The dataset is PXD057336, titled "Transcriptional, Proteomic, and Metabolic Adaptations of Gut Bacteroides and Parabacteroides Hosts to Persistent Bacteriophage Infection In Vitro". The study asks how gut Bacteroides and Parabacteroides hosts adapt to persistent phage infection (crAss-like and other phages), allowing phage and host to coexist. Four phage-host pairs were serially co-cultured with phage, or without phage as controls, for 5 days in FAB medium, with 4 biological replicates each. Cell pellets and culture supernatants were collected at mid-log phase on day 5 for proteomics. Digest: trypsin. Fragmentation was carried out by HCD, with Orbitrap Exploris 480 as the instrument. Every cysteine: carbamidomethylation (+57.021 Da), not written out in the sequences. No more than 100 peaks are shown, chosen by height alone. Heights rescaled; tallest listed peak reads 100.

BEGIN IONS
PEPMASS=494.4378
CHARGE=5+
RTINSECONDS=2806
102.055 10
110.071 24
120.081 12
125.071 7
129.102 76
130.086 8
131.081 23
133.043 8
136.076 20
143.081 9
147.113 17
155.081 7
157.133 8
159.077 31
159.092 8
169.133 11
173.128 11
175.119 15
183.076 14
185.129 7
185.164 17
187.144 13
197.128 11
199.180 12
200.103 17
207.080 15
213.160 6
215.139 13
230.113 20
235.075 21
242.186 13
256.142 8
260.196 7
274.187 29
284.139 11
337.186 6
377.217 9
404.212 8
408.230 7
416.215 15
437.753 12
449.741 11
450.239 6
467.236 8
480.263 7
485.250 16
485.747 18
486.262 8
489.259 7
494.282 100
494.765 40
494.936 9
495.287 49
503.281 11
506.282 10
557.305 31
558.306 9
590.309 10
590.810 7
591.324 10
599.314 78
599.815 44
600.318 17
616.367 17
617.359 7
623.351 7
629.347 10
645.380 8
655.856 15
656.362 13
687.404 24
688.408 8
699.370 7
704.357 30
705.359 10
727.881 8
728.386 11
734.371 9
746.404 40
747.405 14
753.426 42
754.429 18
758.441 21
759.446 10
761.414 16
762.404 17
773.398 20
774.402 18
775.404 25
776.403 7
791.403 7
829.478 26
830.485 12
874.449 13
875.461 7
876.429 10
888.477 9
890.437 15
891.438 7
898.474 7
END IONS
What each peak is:
m/z 175.12: y1 +R
m/z 274.19: y2 +V
m/z 761.41: y6
m/z 898.47: y7 +H
m/z 449.74: y7^2
m/z 506.28: y8^2 +L
m/z 599.31: y10^2 +GE
m/z 655.86: y11^2 +I
m/z 699.37: y12^2 +S
m/z 727.88: y13^2 +G
m/z 200.10: b2 +AQ
m/z 590.31: y10-H2O^2
m/z 183.08: b2-NH3
m/z 102.06: E immonium
m/z 110.07: H immonium
m/z 120.08: F immonium
m/z 133.04: C(cam) immonium
m/z 450.24: y7^2 13C
m/z 590.81: y10-H2O^2 13C
m/z 599.82: y10^2 13C
m/z 600.32: y10^2 13C2
m/z 656.36: y11^2 13C
m/z 728.39: y13^2 13C
Top hit: AQEGSHPFCGSIGELHTEKEVR
Reliability: 99%
Theoretical neutral mass: 2467.1550 Da
Bonds covered: 10 of 21
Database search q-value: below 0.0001
Neutral mass: 2467.153 Da
Order not shown by the fragments: A1-Q2, E3-C9, G13-E14, T17-E20